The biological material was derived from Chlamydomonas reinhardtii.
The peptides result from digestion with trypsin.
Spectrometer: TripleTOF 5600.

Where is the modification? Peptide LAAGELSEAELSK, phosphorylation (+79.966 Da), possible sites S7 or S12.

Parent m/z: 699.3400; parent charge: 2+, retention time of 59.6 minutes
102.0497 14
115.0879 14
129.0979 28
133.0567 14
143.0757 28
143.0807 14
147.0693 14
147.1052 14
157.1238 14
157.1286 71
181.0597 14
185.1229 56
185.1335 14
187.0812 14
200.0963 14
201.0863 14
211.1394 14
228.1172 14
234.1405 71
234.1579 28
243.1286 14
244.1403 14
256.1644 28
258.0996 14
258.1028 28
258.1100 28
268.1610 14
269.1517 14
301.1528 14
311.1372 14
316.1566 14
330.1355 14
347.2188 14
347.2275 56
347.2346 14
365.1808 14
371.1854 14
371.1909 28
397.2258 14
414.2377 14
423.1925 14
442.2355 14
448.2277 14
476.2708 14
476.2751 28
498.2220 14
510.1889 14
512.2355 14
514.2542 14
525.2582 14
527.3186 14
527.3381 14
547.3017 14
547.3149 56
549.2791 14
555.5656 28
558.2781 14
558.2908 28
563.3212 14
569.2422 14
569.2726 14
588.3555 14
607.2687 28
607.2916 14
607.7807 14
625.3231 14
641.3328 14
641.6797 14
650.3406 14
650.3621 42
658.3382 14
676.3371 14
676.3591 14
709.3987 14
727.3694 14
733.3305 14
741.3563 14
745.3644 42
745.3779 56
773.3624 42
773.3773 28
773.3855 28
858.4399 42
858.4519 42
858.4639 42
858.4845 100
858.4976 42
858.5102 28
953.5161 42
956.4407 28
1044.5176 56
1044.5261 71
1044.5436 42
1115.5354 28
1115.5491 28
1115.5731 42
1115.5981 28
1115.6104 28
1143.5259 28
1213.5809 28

Localized to S7: LAAGELS(ph)EAELSK. y2+ at 234.1405, y3+ at 347.2275 and y5+ at 547.3149 can be matched with the modification on S7, but not with it on S12.

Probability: 99%
Fragment assignments:
234.1405 y2+
347.2275 y3+
547.3149 y5+
745.3779 y7-H3PO4+
1044.5176 y10-H3PO4+
858.4519 y8-H3PO4+
256.1644 b3+
258.1100 AGE internal
371.1909 AGEL internal
607.2687 y11++
956.4407 y8+
1115.5491 y11-H3PO4+
442.2355 b5+
476.2708 y4+
558.2781 y11-H3PO4++
650.3406 parent-H3PO4++
658.3382 y6-H2O+
676.3591 y6+